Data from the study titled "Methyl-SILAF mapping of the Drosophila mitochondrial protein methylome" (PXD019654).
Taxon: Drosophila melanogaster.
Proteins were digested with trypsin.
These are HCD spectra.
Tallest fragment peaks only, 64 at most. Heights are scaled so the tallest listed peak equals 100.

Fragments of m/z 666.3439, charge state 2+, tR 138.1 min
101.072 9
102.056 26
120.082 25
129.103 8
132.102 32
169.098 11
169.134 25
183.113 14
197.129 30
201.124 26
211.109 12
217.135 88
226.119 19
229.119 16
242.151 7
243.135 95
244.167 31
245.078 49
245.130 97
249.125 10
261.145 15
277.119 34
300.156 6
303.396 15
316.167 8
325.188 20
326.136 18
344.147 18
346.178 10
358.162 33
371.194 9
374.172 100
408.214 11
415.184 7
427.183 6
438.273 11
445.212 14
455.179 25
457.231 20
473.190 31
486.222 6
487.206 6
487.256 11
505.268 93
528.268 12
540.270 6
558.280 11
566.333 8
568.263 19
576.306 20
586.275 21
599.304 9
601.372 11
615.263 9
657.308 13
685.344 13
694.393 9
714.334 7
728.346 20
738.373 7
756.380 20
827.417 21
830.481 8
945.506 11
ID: EVDEIVAAPFEL
Match confidence: 0.99
Lower-ranked matches: none
Calculated monoisotopic mass: 1330.6656 Da; Mass error: +5.7 ppm; Explained intensity: 75%; Bonds covered: 10 of 11; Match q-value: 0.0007; Protein: Probable 2-oxoadipate dehydrogenase complex component E1 homolog (Oadh, Q9VA02); Position in protein: 908-919; Order not shown by the fragments: E1-V2
Annotated peaks: 102.056 (a1), 120.082 (immonium F), 132.102 (y1), 169.098 (AP internal), 201.124 (a2), 211.109 (b2-18), 217.135 (PF-28 internal), 229.119 (b2), 242.151 (VAA internal), 243.135 (y2-18), 245.078 (DE internal), 245.130 (PF internal), 249.125 (FE-28 internal), 261.145 (y2), 277.119 (FE internal), 316.167 (APF internal), 326.136 (b3-18), 344.147 (b3), 358.162 (DEI internal), 374.172 (PFE internal), 408.214 (y3), 445.212 (APFE internal), 455.179 (b4-18), 457.231 (VDEI internal), 473.190 (b4), 487.256 (y4-18), 505.268 (y4), 558.280 (a5), 568.263 (b5-18), 576.306 (y5), 586.275 (b5), 685.344 (b6), 738.373 (b7-18), 756.380 (b7), 827.417 (b8)